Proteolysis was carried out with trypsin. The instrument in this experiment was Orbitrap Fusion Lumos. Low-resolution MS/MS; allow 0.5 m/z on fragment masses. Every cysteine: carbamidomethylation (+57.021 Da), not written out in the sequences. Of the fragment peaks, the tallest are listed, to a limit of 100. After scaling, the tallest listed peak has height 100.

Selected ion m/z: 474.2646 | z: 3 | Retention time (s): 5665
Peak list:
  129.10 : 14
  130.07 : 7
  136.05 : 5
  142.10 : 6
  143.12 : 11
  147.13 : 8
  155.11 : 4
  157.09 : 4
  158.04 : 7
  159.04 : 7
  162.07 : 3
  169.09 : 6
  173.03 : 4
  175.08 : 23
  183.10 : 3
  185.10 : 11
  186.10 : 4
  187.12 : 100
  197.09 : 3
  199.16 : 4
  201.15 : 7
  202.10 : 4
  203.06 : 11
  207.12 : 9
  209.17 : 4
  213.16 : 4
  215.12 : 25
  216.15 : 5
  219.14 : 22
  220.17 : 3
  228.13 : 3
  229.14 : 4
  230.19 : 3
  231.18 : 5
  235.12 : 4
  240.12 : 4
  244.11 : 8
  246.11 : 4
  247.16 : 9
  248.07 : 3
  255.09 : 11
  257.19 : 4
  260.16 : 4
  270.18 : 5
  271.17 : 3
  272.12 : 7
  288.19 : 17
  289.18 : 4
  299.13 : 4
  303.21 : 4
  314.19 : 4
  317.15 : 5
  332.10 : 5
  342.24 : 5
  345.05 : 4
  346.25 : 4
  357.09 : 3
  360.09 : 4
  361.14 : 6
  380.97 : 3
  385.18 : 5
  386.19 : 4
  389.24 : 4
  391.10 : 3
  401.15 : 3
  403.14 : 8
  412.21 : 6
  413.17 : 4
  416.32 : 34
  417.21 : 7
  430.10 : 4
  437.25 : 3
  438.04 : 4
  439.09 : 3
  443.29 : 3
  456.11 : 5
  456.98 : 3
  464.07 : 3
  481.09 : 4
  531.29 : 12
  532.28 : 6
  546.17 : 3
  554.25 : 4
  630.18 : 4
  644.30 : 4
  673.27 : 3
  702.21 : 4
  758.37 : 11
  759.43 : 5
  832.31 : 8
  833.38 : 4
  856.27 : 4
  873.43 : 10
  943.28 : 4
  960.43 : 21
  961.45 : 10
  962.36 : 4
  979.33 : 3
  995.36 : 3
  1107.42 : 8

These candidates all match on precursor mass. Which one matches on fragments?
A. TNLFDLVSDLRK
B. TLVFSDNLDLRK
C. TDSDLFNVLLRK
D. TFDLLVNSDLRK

(B)

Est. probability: 0.99
Ion assignments: 187.12 is a2, 416.32 is y3, 215.12 is b2, 960.43 is y8, 129.10 is y1-H2O, 531.29 is y4, 758.37 is y6, 873.43 is y7, 961.45 is y8 isotope, 403.14 is y10^3+, 1107.42 is y9, 147.13 is y1, 417.21 is y3 isotope, 532.28 is y4 isotope, 759.43 is y6 isotope, 554.25 is y9^2+, 303.21 is y2, 644.30 is y5, 314.19 is b3, 197.09 is b2-H2O